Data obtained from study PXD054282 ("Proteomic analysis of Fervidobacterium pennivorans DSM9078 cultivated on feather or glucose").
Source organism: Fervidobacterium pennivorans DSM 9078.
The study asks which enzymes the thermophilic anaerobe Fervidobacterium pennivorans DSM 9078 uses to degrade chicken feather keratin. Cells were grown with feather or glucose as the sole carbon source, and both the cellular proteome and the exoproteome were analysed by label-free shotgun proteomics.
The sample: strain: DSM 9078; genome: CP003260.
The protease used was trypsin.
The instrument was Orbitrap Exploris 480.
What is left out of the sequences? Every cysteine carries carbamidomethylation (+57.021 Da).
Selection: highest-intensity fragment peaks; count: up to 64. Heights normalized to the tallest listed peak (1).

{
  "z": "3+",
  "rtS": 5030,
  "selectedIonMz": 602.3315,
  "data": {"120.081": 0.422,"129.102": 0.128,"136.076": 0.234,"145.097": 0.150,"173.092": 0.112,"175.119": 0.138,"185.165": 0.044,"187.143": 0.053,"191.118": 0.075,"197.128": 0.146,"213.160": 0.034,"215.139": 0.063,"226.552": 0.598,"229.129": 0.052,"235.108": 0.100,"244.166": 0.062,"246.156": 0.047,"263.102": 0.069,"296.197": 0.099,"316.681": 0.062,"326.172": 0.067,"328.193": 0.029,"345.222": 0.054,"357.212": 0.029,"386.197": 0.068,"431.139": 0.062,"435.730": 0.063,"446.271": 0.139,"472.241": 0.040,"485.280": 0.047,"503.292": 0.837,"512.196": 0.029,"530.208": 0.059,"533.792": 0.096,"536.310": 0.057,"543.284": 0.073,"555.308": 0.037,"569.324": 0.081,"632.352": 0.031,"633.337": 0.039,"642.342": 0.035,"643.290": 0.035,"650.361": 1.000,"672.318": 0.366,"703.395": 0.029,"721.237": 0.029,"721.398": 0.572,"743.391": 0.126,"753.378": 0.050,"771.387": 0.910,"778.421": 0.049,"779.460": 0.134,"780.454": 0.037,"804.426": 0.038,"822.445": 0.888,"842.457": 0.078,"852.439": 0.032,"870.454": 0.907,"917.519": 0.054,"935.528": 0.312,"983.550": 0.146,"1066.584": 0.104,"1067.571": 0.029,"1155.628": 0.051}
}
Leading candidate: KLDDAEVVITAFGTVAR
Estimated probability: 0.99
Elemental formula: C80H133N21O26; Matched intensity: 78%; Protein: 2-oxoacid:ferredoxin oxidoreductase, alpha subunit (Ferpe_0349, H9UAE7); Position in protein: 245-261; Organism: Fervidobacterium pennivorans; Measured neutral mass: 1803.973 Da; Peptide ends: one end was not made by the enzyme; Order taken from the database: K1-D3, A5-E6
Peaks accounted for: immonium F = 120.081; internal TA-CO = 145.097; internal TA = 173.092; y1 = 175.119; internal VI-CO = 185.165; internal IT-CO = 187.143; internal IT-H2O = 197.128; internal VI = 213.160; internal IT = 215.139; y2-NH3 = 229.129; y2 = 246.156; y6-H2O^2 = 316.681; y3 = 345.222; b3 = 357.212; b7^2 = 386.197; internal DDAE = 431.139; b8^2 = 435.730; y4 = 446.271; b4 = 472.241; y5-H2O = 485.280; y5 = 503.292; b10-H2O^2 = 533.792; y6-H2O = 632.352; y6-NH3 = 633.337; y6 = 650.361; b6 = 672.318; y7 = 721.398; a7 = 743.391; b7-H2O = 753.378; b7 = 771.387; y8 = 822.445; a8 = 842.457; b8-H2O = 852.439; b8 = 870.454; y9-H2O = 917.519; y9 = 935.528; b10-H2O = 1066.584; b11 = 1155.628